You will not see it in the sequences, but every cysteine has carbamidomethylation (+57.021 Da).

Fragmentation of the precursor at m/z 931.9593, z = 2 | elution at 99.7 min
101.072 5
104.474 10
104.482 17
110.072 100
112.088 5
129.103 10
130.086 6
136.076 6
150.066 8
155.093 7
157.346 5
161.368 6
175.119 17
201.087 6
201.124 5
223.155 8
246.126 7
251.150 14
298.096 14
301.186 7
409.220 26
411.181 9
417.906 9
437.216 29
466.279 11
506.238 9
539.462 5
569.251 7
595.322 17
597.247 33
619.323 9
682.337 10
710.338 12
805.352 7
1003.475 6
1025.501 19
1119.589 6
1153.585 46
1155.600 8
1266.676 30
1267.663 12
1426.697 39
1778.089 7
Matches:
1) GELHCIGATTLDEYRK: 90%
PTMs: only the fixed ones
Calculated monoisotopic mass: 1861.8992 Da
Precursor mass error: +2.6 ppm
Intensity explained: 62%
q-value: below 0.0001
From protein: Chaperone protein ClpB (clpB, Q7WHB6)
Position in protein: 305-320
Neutral mass: 1861.904 Da
Interpreted peaks: 110.072 = H immonium, 1426.697 = y12, 597.247 = b5, 1266.676 = y11, 437.216 = b4, 409.220 = a4, 595.322 = y4, 298.096 = HC internal, 251.150 = LH internal, 710.338 = b6, 466.279 = y3, 682.337 = a6, 129.103 = y1-H2O, 411.181 = LHC internal, 223.155 = LH-CO internal, 569.251 = a5, 136.076 = Y immonium, 130.086 = y1-NH3, 112.088 = R-NH3 immonium

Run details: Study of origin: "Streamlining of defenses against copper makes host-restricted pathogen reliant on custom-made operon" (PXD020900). Species sampled: Bordetella bronchiseptica. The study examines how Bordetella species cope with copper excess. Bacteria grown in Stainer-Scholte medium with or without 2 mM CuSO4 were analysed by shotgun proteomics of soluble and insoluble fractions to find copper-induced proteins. Experimental condition: material: cells; medium: Stainer-Scholte medium. The peptides result from digestion with trypsin. The data come from Q Exactive.